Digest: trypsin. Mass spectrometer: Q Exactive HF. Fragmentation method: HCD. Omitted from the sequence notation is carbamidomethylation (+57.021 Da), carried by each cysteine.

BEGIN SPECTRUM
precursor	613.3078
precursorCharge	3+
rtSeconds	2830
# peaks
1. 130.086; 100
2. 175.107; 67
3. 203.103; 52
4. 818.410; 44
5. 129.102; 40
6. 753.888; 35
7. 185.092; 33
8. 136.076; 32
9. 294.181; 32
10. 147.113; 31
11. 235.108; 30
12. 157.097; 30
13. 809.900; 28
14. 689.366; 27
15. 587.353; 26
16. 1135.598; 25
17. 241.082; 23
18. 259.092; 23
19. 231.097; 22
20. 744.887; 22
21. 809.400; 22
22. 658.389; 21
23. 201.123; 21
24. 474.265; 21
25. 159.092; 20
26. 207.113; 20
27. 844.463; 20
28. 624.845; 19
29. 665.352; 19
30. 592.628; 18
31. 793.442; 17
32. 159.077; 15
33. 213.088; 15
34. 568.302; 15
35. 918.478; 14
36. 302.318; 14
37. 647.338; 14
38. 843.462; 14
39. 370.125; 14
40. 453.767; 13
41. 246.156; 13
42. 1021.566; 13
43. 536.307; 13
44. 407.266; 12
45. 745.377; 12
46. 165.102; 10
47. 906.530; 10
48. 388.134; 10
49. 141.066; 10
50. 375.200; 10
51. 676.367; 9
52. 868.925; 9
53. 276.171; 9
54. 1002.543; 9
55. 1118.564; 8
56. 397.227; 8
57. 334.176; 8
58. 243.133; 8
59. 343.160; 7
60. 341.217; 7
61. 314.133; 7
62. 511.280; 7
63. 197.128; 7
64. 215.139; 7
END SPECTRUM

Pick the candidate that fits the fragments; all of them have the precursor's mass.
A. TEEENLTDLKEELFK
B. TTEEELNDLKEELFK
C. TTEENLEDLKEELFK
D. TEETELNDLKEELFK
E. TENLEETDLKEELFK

B

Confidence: 99%
Peaks accounted for: y1 = 147.113, y2 = 294.181, y3 = 407.266, y4 = 536.307, y5 = 665.352, y6 = 793.442, y6(2+) = 397.227, y7 = 906.530, y7(2+) = 453.767, y8 = 1021.566, y8(2+) = 511.280, y9 = 1135.598, y9(2+) = 568.302, y10(2+) = 624.845, y11(2+) = 689.366, y12(2+) = 753.888, y13(2+) = 818.410, y14(2+) = 868.925, b2 = 203.103, y1-18 = 129.102, y1-17 = 130.086, y2-18 = 276.171, y5-18 = 647.338, y9-17 = 1118.564, y12-18(2+) = 744.887, y12-17(2+) = 745.377, y13-18(2+) = 809.400, y13-17(2+) = 809.900, b2-18 = 185.092, b3-18 = 314.133, a2 = 175.107, internal TE-18 = 213.088, internal EL-28 = 215.139, internal TE = 231.097, internal EE-18 = 241.082, internal EL = 243.133, internal EE = 259.092, internal LND = 343.160, internal EEE-18 = 370.125, internal EEE = 388.134